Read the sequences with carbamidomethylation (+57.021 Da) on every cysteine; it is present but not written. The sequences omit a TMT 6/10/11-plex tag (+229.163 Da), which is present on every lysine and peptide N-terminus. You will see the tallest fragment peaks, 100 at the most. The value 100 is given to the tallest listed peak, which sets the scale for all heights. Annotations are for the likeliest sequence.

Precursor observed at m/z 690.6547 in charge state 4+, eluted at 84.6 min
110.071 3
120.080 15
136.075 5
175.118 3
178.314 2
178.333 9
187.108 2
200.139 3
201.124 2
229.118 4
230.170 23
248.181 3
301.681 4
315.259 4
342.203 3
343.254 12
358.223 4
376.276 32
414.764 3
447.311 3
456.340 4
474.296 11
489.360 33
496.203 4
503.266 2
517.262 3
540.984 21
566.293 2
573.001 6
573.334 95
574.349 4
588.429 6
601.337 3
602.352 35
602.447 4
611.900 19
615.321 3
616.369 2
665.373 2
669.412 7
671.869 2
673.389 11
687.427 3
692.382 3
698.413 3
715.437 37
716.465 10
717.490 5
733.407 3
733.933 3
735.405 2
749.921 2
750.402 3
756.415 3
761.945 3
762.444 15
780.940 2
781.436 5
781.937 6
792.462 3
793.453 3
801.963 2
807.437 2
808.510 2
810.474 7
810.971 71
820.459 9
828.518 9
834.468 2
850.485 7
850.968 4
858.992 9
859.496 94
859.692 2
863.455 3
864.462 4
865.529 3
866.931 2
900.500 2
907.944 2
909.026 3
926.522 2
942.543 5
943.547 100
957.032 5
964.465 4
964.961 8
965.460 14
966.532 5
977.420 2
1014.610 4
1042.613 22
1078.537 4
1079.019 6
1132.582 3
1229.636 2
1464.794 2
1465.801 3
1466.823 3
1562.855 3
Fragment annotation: 376.28 -> y1 +K; 489.36 -> y2 +I; 588.43 -> y3 +V; 808.51 -> y5 +GY; 865.53 -> y6 +G; 611.90 -> y7^2 +K; 669.41 -> y8^2 +D; 733.93 -> y9^2 +E; 762.44 -> y10^2 +G; 810.97 -> y11^2 +P; 540.98 -> y11^3; 859.50 -> y12^2 +P; 573.33 -> y12^3; 909.03 -> y13^2 +V; 343.25 -> b1 +I; 474.30 -> b2 +M; 602.35 -> b3 +Q; 715.44 -> b4 +L; 828.52 -> b5 +L; 943.55 -> b6 +D; 1042.61 -> b7 +V; 801.96 -> y11-18^2; 850.49 -> y12-18^2; 698.41 -> b4-17; 926.52 -> b6-17; 315.26 -> a1; 201.12 -> int. LD-28; 229.12 -> int. LD; 342.20 -> int. LLD; 496.20 -> int. PPGED; 136.08 -> Imm-Y; 230.17 -> tag ion
Top candidate: IMQLLDVPPGEDKGGYVIK
Estimated confidence: very strong, 99%
Alternative assignments: none in contention
PTMs: only the fixed ones; Molecular formula: C118[13C]12H214N25[15N]3O34S; Monoisotopic mass: 2758.5912 Da; Error: -0.5 ppm; From protein: Phenylalanine--tRNA ligase beta subunit (FARSB, Q9NSD9); Stretches of unproven order: G15-Y16
Further peaks fit a co-eluting peptide: LICGFMDDCKNDINILK [z=4] - 456.34 -> b2; 602.45 -> y3; 616.37 -> b3; 673.39 -> b4; 820.46 -> b5

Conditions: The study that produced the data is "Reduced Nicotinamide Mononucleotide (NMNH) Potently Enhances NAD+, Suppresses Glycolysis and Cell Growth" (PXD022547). The sample comes from Homo sapiens. Experimental condition: material: cultured cells. Cleavage enzyme: trypsin. Instrument used: Orbitrap Fusion Lumos. Fragmentation used: HCD.